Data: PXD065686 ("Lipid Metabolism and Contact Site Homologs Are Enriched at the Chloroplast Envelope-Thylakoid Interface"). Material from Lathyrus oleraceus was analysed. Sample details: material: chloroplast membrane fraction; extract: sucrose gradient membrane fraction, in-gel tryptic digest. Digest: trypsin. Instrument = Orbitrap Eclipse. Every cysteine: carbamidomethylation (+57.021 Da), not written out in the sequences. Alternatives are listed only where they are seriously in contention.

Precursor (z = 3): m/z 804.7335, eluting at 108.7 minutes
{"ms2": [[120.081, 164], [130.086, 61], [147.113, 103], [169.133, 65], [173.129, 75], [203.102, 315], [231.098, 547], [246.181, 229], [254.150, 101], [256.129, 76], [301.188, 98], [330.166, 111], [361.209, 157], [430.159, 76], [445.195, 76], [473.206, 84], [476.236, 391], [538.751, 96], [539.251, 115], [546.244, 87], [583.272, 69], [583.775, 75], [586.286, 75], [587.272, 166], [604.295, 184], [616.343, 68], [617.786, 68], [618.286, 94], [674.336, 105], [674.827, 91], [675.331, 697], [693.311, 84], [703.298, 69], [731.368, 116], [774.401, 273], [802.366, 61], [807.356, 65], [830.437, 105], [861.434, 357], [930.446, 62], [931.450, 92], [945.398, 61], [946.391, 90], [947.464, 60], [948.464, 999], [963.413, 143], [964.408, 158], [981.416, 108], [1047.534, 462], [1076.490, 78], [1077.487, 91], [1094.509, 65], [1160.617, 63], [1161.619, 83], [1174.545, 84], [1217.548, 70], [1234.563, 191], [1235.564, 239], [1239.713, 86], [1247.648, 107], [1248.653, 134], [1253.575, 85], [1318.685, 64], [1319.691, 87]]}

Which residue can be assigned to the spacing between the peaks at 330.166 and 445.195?
The residue matching the gap of 115.029 is aspartate (D), residue mass 115.027.

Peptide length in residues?
The peptide has 23 residues.

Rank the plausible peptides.
TEVDTFNSSLASLVSSVAQN[+0.9840]DVK
Estimated probability: 99%
Next best: none in contention

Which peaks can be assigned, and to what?
Imm-F at 120.081; y1-NH3 at 130.086; y1 at 147.113; a2 at 203.102; b2 at 231.098; y2 at 246.181; b3 at 330.166; y3 at 361.209; int AQN[+0.9840]D at 430.159; b4 at 445.195; y4 at 476.236; b5 at 546.244; y5-H2O at 586.286; y5-NH3 at 587.272; y5 at 604.295; y6 at 675.331; b6 at 693.311; y7 at 774.401; b7 at 807.356; y8 at 861.434; y9-H2O at 930.446; y9 at 948.464; b9-H2O at 963.413; b9-H2O 13C at 964.408; b9 at 981.416; y10 at 1047.534; b10-H2O at 1076.490; b10-NH3 at 1077.487; b10 at 1094.509; y11 at 1160.617; y11 13C at 1161.619; b12-H2O at 1234.563; b12-H2O 13C at 1235.564; y12 at 1247.648; y12 13C at 1248.653; y13 at 1318.685; y13 13C at 1319.691

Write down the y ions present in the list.
y1, y2, y3, y4, y5, y6, y7, y8, y9, y10, y11, y12 and y13.

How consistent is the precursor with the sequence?
+3.4 ppm, based on a calculated m/z of 804.7307.